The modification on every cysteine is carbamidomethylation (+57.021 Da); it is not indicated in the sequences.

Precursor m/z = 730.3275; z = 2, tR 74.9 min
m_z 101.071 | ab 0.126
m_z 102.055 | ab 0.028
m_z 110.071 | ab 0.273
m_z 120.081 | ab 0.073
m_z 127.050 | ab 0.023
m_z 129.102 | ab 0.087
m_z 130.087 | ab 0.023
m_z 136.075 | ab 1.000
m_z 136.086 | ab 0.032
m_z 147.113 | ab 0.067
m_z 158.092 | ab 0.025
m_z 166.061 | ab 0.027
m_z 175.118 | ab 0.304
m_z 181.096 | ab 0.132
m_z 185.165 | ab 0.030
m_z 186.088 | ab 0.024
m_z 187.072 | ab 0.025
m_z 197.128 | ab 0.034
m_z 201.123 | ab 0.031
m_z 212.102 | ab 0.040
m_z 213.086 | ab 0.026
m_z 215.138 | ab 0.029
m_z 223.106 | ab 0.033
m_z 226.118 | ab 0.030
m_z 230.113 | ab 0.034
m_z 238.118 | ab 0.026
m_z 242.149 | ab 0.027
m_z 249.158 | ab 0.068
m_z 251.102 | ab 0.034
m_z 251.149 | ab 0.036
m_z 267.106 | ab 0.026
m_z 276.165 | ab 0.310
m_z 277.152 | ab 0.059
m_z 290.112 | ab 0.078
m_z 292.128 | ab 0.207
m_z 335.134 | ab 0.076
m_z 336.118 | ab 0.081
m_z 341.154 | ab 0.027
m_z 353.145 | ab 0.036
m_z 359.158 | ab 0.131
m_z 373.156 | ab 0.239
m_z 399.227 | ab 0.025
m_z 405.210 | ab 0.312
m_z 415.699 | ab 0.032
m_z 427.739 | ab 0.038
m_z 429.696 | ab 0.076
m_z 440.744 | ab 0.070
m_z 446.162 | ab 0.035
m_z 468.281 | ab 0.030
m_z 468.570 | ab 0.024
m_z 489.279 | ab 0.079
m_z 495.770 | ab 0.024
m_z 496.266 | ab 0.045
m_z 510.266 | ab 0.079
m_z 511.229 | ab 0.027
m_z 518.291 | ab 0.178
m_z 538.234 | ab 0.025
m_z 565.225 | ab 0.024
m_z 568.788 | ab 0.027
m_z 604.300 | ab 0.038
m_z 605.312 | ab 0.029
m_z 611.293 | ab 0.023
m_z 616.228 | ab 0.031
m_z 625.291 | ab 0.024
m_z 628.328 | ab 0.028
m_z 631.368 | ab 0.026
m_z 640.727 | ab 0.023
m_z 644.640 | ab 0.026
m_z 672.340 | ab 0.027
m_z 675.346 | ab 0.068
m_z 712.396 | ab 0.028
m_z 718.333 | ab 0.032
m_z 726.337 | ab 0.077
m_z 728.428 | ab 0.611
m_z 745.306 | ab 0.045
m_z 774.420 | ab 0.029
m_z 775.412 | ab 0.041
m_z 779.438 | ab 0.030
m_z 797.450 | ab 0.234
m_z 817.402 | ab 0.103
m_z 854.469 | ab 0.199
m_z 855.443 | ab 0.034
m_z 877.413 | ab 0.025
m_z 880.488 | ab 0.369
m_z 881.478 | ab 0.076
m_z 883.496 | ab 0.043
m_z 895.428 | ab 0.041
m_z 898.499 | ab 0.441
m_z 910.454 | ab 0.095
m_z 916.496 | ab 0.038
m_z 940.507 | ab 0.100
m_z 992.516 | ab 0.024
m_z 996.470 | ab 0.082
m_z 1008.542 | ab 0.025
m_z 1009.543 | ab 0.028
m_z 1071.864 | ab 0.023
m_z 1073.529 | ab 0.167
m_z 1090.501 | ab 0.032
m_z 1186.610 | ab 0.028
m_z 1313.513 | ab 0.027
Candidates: {"GDYQTS[+79.9663]PLLETR": "99%"}
Modifications: phosphorylation on S6; Chemical formula: C59H95N16O25P; Theoretical neutral mass: 1458.6392 Da; Precursor error: +0.9 ppm; Explained intensity: 49%; Cleavages seen: 9 of 11; Protein: Scinderin (Scin, Q60604); Location: 597-608; Species: Mus musculus; Measured neutral mass: 1458.640 Da
Labelled peaks: 101.07 [Imm-Q]; 102.06 [Imm-E]; 136.08 [Imm-Y]; 158.09 [y1-17]; 175.12 [y1]; 212.10 [int. QT-18]; 230.11 [int. QT]; 276.17 [y2]; 292.13 [int. YQ]; 336.12 [b3]; 399.23 [y7-98^2]; 405.21 [y3]; 446.16 [b4-18]; 518.29 [y4]; 565.23 [b5]; 631.37 [y5]; 728.43 [y6]; 797.45 [y7-98]; 877.41 [y7-18]; 895.43 [y7]; 898.50 [y8-98]; 996.47 [y8]

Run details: The sample is from Mus musculus. Conditions of this sample: strain: Pkd1 flox/flox; Pax8rtTA; TetOCre; material: primary kidney cell culture; extract: anti-Anks3 immunoprecipitate, 75 kDa gel band. Protein cleavage by trypsin. The spectra were recorded on Q Exactive Plus.